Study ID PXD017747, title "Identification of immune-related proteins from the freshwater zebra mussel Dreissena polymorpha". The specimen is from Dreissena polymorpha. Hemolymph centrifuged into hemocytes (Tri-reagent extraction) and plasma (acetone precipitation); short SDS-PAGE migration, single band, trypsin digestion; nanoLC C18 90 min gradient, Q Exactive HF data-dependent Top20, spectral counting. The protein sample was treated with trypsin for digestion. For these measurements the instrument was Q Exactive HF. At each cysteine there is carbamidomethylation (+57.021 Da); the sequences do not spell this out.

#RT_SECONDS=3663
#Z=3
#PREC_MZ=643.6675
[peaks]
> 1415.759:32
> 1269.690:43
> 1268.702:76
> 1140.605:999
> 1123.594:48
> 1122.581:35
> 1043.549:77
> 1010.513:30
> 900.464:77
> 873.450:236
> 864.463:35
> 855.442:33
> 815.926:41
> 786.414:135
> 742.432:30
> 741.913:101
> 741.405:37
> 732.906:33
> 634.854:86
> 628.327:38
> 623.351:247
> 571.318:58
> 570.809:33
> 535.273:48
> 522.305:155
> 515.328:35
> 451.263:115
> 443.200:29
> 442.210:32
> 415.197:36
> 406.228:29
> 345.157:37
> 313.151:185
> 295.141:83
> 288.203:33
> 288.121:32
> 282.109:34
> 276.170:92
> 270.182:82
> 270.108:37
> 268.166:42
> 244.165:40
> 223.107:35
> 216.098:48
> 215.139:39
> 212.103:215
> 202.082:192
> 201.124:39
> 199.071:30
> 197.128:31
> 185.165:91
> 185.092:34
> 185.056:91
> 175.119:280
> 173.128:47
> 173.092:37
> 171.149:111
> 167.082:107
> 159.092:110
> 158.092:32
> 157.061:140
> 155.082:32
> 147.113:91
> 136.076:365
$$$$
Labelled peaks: 136.076 -> Y immonium | 155.082 -> int. PG | 158.092 -> y(1)-NH3 | 173.092 -> int. TA | 173.128 -> int. LS-CO | 175.119 -> y(1) | 185.056 -> b(2)-NH3 | 201.124 -> int. LS | 202.082 -> b(2) | 212.103 -> int. NP | 216.098 -> int. NT | 268.166 -> int. PGL | 276.170 -> int. FK | 282.109 -> b(3)-NH3 | 288.203 -> y(2) | 295.141 -> int. PNT-H2O | 313.151 -> int. PNT | 451.263 -> y(3) | 522.305 -> y(4) | 570.809 -> y(10)(2+) | 623.351 -> y(5) | 634.854 -> y(11)(2+) | 786.414 -> y(6) | 815.926 -> y(14)(2+) | 855.442 -> y(7)-H2O | 864.463 -> y(15)(2+) | 873.450 -> y(7) | 1043.549 -> y(9) | 1122.581 -> y(10)-H2O | 1123.594 -> y(10)-NH3 | 1140.605 -> y(10) | 1268.702 -> y(11) | 1415.759 -> y(12)
Top candidate: SNPNTFKPGLSYTAYLR
Match probability: 99%
Could also be: none in contention
Mods: none
Calculated monoisotopic mass: 1927.9792 Da
Backbone bonds with an ion: 13 of 16
Neutral mass: 1927.981 Da
Order not fixed by the main ion series: S1-N2, N4-T5, G9-L10